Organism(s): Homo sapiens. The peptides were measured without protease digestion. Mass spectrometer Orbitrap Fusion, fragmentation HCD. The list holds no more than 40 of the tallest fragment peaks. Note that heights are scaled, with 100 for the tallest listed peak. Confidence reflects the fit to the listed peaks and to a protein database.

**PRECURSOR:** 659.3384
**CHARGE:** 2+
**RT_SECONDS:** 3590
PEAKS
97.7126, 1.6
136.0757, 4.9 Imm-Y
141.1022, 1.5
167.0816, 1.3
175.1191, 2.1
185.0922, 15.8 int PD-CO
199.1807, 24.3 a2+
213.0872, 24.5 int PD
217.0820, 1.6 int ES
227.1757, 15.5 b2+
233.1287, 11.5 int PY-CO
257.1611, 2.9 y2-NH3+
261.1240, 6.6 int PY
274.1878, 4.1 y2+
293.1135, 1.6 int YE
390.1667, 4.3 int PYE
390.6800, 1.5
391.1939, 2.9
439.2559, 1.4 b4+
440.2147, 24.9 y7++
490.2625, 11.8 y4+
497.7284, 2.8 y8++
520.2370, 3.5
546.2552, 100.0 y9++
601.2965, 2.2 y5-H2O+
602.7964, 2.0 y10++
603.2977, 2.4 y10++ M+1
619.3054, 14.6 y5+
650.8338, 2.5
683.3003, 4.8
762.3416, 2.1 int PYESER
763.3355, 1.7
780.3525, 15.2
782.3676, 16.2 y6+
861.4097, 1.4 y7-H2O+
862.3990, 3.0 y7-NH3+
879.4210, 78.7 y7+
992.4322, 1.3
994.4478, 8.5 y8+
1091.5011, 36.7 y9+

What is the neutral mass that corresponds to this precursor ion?
1316.662 Da, from (m/z − 1.00728) × 2.

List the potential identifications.
LLPDPYESERV (0.99)

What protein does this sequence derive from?
Histone-lysine N-methyltransferase SETD7 (SETD7, Q8WTS6), residues 206 to 216.

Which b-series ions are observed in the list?
b2 and b4.

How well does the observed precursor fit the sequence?
m/z calculated: 659.3379. Resulting error: +0.8 ppm.